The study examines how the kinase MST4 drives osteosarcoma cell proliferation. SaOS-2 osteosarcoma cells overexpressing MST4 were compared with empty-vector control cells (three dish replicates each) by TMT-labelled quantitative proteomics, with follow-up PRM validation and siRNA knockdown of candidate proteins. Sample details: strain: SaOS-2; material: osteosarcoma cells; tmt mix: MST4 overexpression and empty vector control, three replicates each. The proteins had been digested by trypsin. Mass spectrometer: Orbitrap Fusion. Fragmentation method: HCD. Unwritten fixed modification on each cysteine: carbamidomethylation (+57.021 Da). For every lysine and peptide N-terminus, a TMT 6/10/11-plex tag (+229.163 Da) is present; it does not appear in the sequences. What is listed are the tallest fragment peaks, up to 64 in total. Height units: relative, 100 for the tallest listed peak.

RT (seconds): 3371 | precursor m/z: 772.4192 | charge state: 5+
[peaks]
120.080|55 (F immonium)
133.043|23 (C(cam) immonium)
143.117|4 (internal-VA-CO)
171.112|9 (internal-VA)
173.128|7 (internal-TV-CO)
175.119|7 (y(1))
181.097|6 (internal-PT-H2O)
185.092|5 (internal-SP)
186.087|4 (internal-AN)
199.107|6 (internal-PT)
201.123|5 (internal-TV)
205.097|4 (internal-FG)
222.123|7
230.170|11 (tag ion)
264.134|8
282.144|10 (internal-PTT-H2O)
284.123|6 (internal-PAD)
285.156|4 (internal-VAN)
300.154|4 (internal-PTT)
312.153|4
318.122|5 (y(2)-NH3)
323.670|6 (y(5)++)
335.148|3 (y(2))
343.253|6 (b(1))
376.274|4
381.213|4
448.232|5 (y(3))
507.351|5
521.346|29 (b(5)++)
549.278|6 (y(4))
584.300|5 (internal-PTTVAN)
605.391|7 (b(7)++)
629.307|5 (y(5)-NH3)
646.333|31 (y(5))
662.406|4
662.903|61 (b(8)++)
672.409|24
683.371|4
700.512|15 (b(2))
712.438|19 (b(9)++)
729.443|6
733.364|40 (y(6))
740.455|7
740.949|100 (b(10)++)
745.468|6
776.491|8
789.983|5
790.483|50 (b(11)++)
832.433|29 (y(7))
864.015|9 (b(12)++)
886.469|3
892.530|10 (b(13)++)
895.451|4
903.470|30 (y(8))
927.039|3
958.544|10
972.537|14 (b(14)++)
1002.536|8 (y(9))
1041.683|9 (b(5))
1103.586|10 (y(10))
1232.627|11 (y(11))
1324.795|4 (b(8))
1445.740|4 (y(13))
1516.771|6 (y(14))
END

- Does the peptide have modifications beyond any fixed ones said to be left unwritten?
  No, none.

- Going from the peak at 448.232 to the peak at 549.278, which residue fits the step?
  Subtraction gives 101.046, which matches the residue mass of threonine (T) (101.048).

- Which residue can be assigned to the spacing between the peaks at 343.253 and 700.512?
  Observed difference: 357.259. Matching residue: lysine (K) with a TMT 6/10/11-plex tag. Residue mass: 357.258.

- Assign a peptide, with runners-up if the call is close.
  LKPPFPADVGVFGCPTTVANVETVAVSPTICR 0.99

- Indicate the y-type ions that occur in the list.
  y1, y2, y3, y4, y5, y6, y7, y8, y9, y10, y11, y13 and y14.